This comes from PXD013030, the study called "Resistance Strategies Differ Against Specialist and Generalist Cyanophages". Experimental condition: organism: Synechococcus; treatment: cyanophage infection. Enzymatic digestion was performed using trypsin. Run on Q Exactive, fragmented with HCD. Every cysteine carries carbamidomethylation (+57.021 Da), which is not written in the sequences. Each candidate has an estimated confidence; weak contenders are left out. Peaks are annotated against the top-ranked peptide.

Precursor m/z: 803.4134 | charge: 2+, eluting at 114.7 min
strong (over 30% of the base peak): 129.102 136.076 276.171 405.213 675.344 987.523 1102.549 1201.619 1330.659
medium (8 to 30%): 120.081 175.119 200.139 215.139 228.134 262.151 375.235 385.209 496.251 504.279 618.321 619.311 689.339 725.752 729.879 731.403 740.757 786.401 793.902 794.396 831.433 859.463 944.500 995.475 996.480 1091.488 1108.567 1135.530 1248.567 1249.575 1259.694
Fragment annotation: 175.119 y1 +R; 262.151 y2 +S; 375.235 y3 +L; 618.321 y5 +NE; 731.403 y6 +L; 859.463 y7 +Q; 987.523 y8 +Q; 1201.619 y10 +VD; 1330.659 y11 +E; 729.879 y12²⁺ +K; 276.171 b2 +FK; 405.213 b3 +E; 504.279 b4 +V; 619.311 b5 +D; 1102.549 b9; 200.139 internal LN-CO; 228.134 internal LN; 120.081 imm F
Leading candidate: FKEVDQQLNELSR, 99%
Modifications: none
Explained intensity: 50%
Cleavages seen: 12 of 12
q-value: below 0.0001
Observed mass: 1604.812 Da
Residues whose order the peaks leave open: none